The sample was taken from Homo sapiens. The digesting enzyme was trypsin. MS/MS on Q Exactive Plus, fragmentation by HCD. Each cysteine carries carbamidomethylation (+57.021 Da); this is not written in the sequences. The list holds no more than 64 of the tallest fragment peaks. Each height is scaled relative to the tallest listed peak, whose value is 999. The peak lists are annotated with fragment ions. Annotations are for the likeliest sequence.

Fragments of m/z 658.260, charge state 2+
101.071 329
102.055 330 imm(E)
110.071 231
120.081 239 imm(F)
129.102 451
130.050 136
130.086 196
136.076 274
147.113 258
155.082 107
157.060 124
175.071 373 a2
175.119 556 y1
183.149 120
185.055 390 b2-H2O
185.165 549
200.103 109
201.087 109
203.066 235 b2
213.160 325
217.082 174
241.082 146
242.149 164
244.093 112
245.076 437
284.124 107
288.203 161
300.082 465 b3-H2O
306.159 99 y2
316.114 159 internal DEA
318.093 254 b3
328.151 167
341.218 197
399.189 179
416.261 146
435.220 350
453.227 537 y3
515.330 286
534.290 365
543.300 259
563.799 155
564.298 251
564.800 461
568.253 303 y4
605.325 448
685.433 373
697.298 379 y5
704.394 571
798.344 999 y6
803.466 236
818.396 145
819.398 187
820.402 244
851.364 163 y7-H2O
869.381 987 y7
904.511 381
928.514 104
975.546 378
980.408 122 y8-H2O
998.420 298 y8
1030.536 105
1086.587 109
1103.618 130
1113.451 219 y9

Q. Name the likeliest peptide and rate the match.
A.
- DSDEATEDFMR: 99%
Further peaks fit a co-eluting peptide: VLQATVVAVGSGSK (2+, m/z 658.38): y1 147.113, b2 213.160, b3 341.218, y5 435.220, y6 534.290, y7 605.325, y8 704.394, y9 803.466, y10 904.511, y11 975.546